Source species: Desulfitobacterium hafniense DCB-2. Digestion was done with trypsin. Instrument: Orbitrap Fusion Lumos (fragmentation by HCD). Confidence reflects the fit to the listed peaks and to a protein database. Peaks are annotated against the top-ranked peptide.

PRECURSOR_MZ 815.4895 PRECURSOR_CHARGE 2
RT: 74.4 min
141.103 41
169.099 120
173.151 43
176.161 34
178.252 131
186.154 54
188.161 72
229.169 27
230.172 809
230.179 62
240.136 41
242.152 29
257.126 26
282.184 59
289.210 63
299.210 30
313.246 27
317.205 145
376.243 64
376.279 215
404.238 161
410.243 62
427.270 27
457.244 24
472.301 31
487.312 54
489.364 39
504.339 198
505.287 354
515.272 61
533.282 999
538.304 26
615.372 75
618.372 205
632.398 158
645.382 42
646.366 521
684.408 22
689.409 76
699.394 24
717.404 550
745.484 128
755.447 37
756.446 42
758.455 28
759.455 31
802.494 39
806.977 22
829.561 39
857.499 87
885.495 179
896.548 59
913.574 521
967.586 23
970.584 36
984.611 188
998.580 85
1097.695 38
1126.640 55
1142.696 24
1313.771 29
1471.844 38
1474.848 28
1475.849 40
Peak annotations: int. AP-CO 141.103 | int. AP 169.099 | whole tag 230.172 | int. APA 240.136 | int. LQ 242.152 | int. QQ 257.126 | int. IAP 282.184 | a1 289.210 | b1 317.205 | a2 376.243 | y1 376.279 | b2 404.238 | int. PALQ 410.243 | y2-NH3 487.312 | y2 504.339 | a3 505.287 | b3-H2O 515.272 | b3 533.282 | int. PALQQ 538.304 | y3-NH3 615.372 | a4 618.372 | y3 632.398 | b4 646.366 | a5 689.409 | b5-H2O 699.394 | b5 717.404 | y4 745.484 | prec-NH3²⁺ 806.977 | a7 857.499 | b7 885.495 | y6-NH3 896.548 | y6 913.574 | y7-NH3 967.586 | a8 970.584 | y7 984.611 | b8 998.580 | y8 1097.695 | b9 1126.640 | y10 1313.771
Rank 1: [+229.1629]-SSEIAPALQQK[+229.1629], probability 99%
Mass error: +8.7 ppm
Cleavages seen: 9 of 10
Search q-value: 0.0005
Peptide ends: one end was not made by the enzyme
Residues the ladder does not order: P6-A7